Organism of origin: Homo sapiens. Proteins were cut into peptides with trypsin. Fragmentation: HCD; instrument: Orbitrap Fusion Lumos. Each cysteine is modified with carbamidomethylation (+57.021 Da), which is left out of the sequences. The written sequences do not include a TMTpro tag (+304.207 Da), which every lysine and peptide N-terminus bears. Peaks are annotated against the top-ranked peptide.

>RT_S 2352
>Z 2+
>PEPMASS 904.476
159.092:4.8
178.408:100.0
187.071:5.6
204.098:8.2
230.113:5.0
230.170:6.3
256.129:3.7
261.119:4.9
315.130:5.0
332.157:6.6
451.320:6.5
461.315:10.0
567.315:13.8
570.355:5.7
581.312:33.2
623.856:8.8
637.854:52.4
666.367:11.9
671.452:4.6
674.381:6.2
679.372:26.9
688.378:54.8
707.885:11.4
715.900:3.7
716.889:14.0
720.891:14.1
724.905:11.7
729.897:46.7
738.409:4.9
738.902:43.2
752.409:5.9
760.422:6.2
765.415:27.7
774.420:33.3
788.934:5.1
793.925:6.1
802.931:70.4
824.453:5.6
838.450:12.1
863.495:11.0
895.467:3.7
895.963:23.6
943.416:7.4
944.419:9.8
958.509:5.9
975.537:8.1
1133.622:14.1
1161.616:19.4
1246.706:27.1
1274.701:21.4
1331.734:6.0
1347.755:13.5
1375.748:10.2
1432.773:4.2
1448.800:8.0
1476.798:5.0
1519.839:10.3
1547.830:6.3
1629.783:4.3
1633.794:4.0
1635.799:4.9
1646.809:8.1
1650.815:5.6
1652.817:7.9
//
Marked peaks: 204.098 y2, 261.119 y3, 332.157 y4, 461.315 b1, 671.452 b3, 975.537 b6, 1161.616 b7, 581.312 b7++, 1274.701 b8, 637.854 b8++, 1375.748 b9, 688.378 b9++, 1476.798 b10, 738.902 b10++, 1547.830 b11, 774.420 b11++, 802.931 b12++, 838.450 b13++, 187.071 y2-NH3, 315.130 y4-NH3, 958.509 b6-NH3, 679.372 b9-H2O++, 729.897 b10-H2O++, 765.415 b11-H2O++, 793.925 b12-H2O++, 1133.622 a7, 1246.706 a8, 1347.755 a9, 1448.800 a10, 1519.839 a11, 895.467 precursor-H2O++, 895.963 precursor-NH3++, 230.113 internal TAG, 159.092 W immonium
ID: RPICSGWLTTAGAN
Estimated probability: 99%
Modifications: only the fixed ones
Matched intensity: 67%
Protein: Gametogenetin-binding protein 2 (GGNBP2, Q9H3C7)
Location: 684-697
Order not shown by the fragments: P2-I3, C4-G6